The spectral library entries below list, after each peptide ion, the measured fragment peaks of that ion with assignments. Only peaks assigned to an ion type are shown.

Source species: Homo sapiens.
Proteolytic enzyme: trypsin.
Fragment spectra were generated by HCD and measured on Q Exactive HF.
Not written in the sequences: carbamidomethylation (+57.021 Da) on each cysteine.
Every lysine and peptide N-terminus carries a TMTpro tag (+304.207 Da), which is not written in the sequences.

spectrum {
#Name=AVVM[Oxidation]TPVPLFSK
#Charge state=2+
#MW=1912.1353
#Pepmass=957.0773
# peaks
	183.15 [34] = int. PL-CO
	211.14 [42] = int. PL
	305.21 [126] = cleaved tag
	348.26 [112] = a1
	358.21 [27] = int. PLF
	376.25 [565] = b1
	447.33 [137] = a2
	451.32 [258] = y1
	475.32 [608] = b2
	538.35 [280] = y2
	546.40 [183] = a3
	574.39 [489] = b3
	657.43 [210] = b4-CH4SO
	685.42 [245] = y3
	721.43 [159] = b4
	758.47 [219] = b5-CH4SO
	794.48 [35] = a5
	798.51 [30] = y4
	804.47 [35] = b5-H2O
	822.47 [204] = b5
	877.55 [32] = y5-H2O
	895.56 [999] = y5
	925.08 [402] = precursor-CH4SO 2+
	954.60 [199] = b7-CH4SO
	990.60 [56] = a7
	994.63 [34] = y6
	1018.59 [170] = b7
	1091.68 [425] = y7
	1192.73 [102] = y8
	1275.77 [112] = y9-CH4SO
	1339.77 [48] = y9
	1374.83 [66] = y10-CH4SO
	1438.83 [27] = y10
}
Estimated confidence: 99%

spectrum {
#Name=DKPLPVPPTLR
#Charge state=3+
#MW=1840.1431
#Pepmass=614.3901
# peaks
	175.12 [803] = y1
	296.16 [169] = int. PPT
	305.21 [578] = cleaved tag
	420.24 [746] = b1
	426.78 [420] = b2 2+
	531.84 [483] = b4 2+
	566.33 [524] = y5-NH3
	583.36 [999] = y5
	629.91 [346] = b6 2+
	665.40 [145] = y6-NH3
	711.46 [171] = y10 2+
	779.48 [761] = y7
	989.62 [495] = y9
}
Estimated confidence: 98%

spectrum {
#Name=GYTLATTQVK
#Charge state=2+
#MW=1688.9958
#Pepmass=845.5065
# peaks
	305.21 [302] = cleaved tag
	362.24 [257] = b1
	451.32 [999] = y1
	497.31 [155] = a2
	525.30 [287] = b2
	550.39 [344] = y2
	598.35 [55] = a3
	608.34 [72] = b3-H2O
	626.35 [444] = b3
	661.42 [88] = y3-NH3
	678.45 [185] = y3
	711.44 [103] = a4
	721.42 [66] = b4-H2O
	739.43 [447] = b4
	779.50 [273] = y4
	810.47 [502] = b5
	836.51 [75] = precursor-H2O 2+
	837.01 [97] = precursor-H2O 2+ 13C
	880.54 [295] = y5
	893.51 [65] = b6-H2O
	911.52 [283] = b6
	951.58 [261] = y6
	994.56 [121] = b7-H2O
	1012.57 [119] = b7
	1064.67 [104] = y7
	1112.63 [50] = a8
	1122.61 [107] = b8-H2O
	1140.62 [221] = b8
	1165.71 [94] = y8
	1239.69 [165] = b9
}
Estimated confidence: 99%

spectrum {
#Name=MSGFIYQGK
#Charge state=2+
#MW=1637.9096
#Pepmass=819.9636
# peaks
	120.08 [47] = F immonium
	136.08 [43] = Y immonium
	292.13 [127] = int. YQ
	305.21 [441] = cleaved tag
	408.26 [250] = a1
	436.26 [663] = b1
	451.32 [334] = y1
	495.29 [39] = a2
	508.34 [808] = y2
	523.29 [249] = b2
	580.31 [254] = b3
	618.39 [48] = y3-H2O
	619.37 [174] = y3-NH3
	636.40 [373] = y3
	699.38 [421] = a4
	727.38 [999] = b4
	799.46 [646] = y4
	812.47 [180] = a5
	840.46 [812] = b5
	912.55 [213] = y5
	975.53 [102] = a6
	1003.53 [397] = b6
	1059.61 [63] = y6
	1103.59 [40] = a7
	1116.64 [135] = y7
	1131.58 [336] = b7
	1188.60 [68] = b8
	1203.67 [273] = y8
}
Estimated confidence: 99%